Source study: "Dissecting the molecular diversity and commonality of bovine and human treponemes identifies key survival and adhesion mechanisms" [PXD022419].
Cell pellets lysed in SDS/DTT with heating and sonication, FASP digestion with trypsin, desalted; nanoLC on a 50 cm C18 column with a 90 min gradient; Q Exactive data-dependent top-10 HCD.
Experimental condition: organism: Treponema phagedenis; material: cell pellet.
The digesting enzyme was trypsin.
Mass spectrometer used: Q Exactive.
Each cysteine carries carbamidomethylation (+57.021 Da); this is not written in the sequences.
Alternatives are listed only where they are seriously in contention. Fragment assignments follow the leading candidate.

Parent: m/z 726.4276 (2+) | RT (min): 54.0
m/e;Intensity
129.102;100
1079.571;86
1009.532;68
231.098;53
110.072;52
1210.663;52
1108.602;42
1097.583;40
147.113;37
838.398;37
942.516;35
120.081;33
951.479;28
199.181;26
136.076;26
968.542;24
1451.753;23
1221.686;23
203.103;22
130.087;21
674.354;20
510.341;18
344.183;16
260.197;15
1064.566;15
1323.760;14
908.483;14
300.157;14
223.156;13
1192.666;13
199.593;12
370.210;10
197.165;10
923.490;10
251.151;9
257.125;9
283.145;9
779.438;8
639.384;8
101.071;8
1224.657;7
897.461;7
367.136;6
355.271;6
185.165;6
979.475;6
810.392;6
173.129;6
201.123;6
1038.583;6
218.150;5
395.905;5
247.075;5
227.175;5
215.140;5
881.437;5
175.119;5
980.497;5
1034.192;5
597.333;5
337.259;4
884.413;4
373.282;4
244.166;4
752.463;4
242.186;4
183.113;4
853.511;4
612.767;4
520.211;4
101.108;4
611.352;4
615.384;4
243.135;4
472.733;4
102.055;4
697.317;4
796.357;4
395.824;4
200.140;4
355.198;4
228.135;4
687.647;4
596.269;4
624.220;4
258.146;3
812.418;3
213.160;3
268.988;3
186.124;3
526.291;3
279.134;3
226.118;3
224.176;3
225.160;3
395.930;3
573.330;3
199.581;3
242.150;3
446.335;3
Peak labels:
- y1, 147.113
- y2, 260.197
- y3, 373.282
- y4, 510.341
- y5, 639.384
- y6, 752.463
- y7, 853.511
- y8, 968.542
- y9, 1097.583
- y10, 1210.663
- y11, 1323.760
- b2, 242.186
- b3, 355.271
- b8, 942.516
- b9, 1079.571
- b10, 1192.666
- y1-H2O, 129.102
- y1-NH3, 130.087
- y10-NH3++, 597.333
- b2-H2O, 224.176
- b2-NH3, 225.160
- b3-H2O, 337.259
- a1, 101.108
- int TLE, 344.183
- imm(E), 102.055
- imm(H), 110.072
What it could be:
1. KLIEDTLEHILK (0.99)
Chemical formula: C66H114N16O20; Monoisotopic mass: 1450.8395 Da; Source protein: Arginine deiminase (arcA, A0AAE6IX00); Location: 311-322